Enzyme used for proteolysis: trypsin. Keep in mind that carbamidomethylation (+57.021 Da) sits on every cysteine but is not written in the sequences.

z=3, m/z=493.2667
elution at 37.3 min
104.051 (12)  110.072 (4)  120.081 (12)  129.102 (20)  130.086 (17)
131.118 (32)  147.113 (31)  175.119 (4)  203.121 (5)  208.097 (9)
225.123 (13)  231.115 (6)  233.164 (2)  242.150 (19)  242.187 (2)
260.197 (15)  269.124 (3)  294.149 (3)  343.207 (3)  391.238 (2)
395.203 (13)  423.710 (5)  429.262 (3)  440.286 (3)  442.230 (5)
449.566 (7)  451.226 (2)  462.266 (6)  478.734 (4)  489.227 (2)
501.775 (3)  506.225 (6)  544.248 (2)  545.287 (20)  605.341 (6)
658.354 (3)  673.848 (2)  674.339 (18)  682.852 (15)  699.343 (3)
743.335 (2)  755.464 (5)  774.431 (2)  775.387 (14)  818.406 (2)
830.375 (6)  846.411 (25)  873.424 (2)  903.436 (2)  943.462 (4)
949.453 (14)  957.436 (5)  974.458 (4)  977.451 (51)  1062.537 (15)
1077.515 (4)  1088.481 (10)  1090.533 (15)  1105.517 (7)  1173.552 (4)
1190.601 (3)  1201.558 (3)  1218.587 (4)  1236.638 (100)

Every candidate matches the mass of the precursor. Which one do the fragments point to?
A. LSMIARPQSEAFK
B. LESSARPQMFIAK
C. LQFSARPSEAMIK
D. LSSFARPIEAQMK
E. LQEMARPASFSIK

C fits best.

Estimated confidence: 99%
Explained peaks:
Imm-M	104.051
Imm-F	120.081
y1-H2O	129.102
y1-NH3	130.086
y1	147.113
b2-NH3	225.123
b2	242.150
y2-H2O	242.187
y2	260.197
y3	391.238
y4	462.266
y9^2	501.775
y10^2	545.287
y12-H2O^2	673.848
y12-NH3^2	674.339
y12^2	682.852
y7	775.387
a11	1190.601
b11-NH3	1201.558
b11	1218.587
y11	1236.638